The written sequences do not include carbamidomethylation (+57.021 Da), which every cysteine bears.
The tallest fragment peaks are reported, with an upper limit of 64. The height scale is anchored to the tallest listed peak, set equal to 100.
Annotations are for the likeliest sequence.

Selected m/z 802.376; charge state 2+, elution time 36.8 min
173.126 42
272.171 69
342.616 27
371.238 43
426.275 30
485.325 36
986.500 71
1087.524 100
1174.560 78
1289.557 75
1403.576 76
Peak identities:
y2 +PR	272.17
y3 +V	371.24
y9	1087.52
y10 +S	1174.56
a2	173.13
Ranking:
1. SLNDSTEDELEVPR (0.90)
PTMs: none | Chemical formula: C65H106N18O29 | Theoretical neutral mass: 1602.7373 Da | Intensity explained: 51% | Bonds covered: 4 of 13 | Protein match: Sister chromatid cohesion protein DCC1 (Dmel\CG11788, Q4V3Z5) | Residues: 135-148 | Taxon: Drosophila melanogaster | Order taken from the database: S1-D4, T6-E11, P13-R14

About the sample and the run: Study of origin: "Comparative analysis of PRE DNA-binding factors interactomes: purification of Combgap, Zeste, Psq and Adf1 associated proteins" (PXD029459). The sample derives from Drosophila melanogaster. S2 nuclear extract immunoprecipitated with antibody-coupled protein A Sepharose, SDS elution, TCA precipitation, SDC reduction/alkylation, trypsin digestion, SDB-RPS StageTip cleanup; nanoLC C18 reverse phase, Orbitrap Fusion Lumos, DDA with HCD. Recorded for this sample: strain: S2 cells; material: nuclear extract; extract: immunoprecipitation eluate. The peptides result from digestion with trypsin. Note that the instrument was Orbitrap Fusion Lumos.